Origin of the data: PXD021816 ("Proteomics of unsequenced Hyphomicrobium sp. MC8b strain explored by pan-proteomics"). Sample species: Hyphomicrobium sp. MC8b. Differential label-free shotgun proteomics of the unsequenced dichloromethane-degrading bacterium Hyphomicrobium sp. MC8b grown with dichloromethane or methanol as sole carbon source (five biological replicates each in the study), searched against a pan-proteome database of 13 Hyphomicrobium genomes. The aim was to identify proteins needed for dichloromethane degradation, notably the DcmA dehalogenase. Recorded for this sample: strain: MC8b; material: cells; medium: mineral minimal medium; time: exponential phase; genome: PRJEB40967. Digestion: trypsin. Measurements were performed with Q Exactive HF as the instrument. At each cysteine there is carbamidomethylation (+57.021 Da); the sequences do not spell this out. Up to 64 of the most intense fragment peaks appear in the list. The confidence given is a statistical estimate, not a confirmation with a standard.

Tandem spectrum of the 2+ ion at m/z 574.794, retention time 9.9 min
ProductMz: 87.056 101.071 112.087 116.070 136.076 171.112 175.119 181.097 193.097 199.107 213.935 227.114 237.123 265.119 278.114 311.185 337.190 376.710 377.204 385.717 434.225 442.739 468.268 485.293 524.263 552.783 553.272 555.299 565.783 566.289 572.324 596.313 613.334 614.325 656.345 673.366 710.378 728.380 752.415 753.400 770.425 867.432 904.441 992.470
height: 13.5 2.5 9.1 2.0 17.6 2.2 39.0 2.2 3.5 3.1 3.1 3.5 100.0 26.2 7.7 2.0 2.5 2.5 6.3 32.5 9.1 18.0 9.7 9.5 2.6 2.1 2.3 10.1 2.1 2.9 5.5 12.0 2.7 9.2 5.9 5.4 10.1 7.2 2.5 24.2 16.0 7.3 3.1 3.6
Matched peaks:
a2 237.123
y1 175.119
y7++ 385.717
b2 265.119
y7-NH3 753.400
y8++ 442.739
imm(Y) 136.076
y7 770.425
imm(N) 87.056
internal PTSPGR 596.313
y5-NH3 555.299
y4-NH3 468.268
y4 485.293
imm(R-NH3) 112.087
y8-NH3++ 434.225
internal YN 278.114
y8-NH3 867.432
y7-NH3++ 377.204
y6-NH3 656.345
y5 572.324
y6 673.366
internal PT 199.107
parent-H2O++ isotope 566.289
y9++ 524.263
y7-H2O 752.415
y7-H2O++ 376.710
y6++ 337.190
internal PT-CO 171.112
internal PT-H2O 181.097
parent-H2O++ 565.783
Call: TYNPTSPGRR, confident
Chemical formula: C48H77N17O16
Matched intensity: 88%
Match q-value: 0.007
Neutral mass: 1147.573 Da
Residues whose order the peaks leave open: P7-R9